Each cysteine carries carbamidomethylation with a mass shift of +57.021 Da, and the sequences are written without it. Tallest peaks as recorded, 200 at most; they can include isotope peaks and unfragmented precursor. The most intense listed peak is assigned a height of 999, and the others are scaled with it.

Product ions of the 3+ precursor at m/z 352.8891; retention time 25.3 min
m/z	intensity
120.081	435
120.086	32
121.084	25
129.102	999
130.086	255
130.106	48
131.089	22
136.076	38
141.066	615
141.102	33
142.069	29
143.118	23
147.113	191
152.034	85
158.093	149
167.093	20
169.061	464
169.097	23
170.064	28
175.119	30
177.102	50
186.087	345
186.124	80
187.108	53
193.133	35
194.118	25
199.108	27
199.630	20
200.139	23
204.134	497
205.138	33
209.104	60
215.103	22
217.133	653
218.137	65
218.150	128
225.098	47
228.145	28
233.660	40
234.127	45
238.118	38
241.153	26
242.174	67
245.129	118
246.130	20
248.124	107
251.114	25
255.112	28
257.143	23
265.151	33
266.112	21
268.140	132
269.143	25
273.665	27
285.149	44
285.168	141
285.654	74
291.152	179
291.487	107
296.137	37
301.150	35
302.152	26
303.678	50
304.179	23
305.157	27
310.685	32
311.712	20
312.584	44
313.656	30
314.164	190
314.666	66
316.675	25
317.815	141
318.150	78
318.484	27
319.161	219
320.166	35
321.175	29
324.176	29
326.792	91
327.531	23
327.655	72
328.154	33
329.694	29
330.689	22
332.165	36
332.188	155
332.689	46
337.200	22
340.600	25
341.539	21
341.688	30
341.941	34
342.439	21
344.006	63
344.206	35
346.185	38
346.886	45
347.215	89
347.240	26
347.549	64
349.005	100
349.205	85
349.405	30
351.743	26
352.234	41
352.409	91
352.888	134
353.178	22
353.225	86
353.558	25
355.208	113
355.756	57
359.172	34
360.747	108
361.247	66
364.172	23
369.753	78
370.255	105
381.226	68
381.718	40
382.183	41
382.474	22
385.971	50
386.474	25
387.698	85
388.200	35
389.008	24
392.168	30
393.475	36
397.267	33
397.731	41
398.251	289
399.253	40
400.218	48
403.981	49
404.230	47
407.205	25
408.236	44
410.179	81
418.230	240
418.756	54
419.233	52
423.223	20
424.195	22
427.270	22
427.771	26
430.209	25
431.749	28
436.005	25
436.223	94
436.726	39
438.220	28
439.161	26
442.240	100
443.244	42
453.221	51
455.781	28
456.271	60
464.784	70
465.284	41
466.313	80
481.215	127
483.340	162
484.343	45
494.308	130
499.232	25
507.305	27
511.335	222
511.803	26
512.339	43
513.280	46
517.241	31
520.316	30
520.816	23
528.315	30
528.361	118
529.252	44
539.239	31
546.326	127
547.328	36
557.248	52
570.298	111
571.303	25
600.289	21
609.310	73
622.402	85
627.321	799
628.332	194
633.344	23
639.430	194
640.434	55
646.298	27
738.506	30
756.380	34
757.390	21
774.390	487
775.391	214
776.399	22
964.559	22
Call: QRLIKVDGK
Probability: 99%
PTMs: none | Explained intensity: 34% | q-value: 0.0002 | From protein: 40S ribosomal protein S4 (LOC113495374, A0A7E5VNH5) | Residues: 67-75 | Neutral mass: 1055.645 Da | Order taken from the database: Q1-R2
Fragment annotation: y1-H2O+ at 129.102, y1-NH3+ at 130.086, y1-H2O+ M+1 at 130.106, y1-NH3+ M+1 at 131.089, y1+ at 147.113, y2-H2O+ at 186.124, y2-NH3+ at 187.108, b3++ at 199.630, y2+ at 204.134, y2+ M+1 at 205.138, y5-NH3++ at 265.151, b2-NH3+ at 268.140, b2-NH3+ M+1 at 269.143, y5++ at 273.665, b2+ at 285.168, y3-H2O+ at 301.150, y3+ at 319.161, y3+ M+1 at 320.166, p-H2O+++ at 346.886, p-NH3+++ at 347.215, p-NH3+++ M+1 at 347.549, p+++ at 352.888, p+++ M+1 at 353.225, p+++ M+2 at 353.558, b6-H2O++ at 360.747, b6-H2O++ M+1 at 361.247, b6++ at 369.753, a3+ at 370.255, b3-NH3+ at 381.226, b3+ at 398.251, b3+ M+1 at 399.253, y4-H2O+ at 400.218, y4+ at 418.230, b7-NH3++ at 418.756, y4+ M+1 at 419.233, b7++ at 427.270, b8++ at 455.781, a4+ at 483.340, a4+ M+1 at 484.343, b4-NH3+ at 494.308, b4+ at 511.335, b4+ M+1 at 512.339, y5-H2O+ at 528.315, y5+ at 546.326, y5+ M+1 at 547.328, b5-NH3+ at 622.402, b5+ at 639.430, b5+ M+1 at 640.434, b6+ at 738.506

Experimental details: Taxonomy: Trichoplusia ni. Sample details: strain: High Five cells; material: purified recombinant human UBR4/KCMF1/CALM1 complex with copurified insect proteins; extract: HisTrap affinity and size-exclusion purification. The protease used was trypsin. Acquired on Orbitrap Exploris 480 with HCD.